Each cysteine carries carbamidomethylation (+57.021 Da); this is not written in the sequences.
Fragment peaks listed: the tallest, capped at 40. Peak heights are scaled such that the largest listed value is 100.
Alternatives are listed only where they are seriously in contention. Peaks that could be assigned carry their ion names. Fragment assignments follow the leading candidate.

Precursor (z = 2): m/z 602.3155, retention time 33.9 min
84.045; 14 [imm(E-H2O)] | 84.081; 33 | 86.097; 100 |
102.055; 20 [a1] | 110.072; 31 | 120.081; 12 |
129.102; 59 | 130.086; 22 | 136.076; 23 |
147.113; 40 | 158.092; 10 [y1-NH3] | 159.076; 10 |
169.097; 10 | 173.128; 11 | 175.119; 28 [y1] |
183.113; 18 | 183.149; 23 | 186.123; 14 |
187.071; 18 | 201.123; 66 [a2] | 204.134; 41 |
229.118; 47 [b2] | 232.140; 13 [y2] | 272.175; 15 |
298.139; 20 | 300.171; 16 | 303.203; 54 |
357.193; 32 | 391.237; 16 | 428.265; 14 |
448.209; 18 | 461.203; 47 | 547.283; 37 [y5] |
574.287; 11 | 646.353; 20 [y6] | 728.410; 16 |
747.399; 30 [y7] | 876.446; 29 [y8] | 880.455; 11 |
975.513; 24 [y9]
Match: EVVETVVSEGR [almost certain]
Mods: none
Molecular formula: C50H86N14O20
Theoretical neutral mass: 1202.6143 Da
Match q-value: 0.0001
Residues the ladder does not order: E1-V2, V7-E9

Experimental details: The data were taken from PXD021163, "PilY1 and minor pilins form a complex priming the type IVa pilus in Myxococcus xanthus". The sample was sourced from Myxococcus xanthus DK 1622. The enzyme used for digestion was trypsin. Spectrometer: Q Exactive.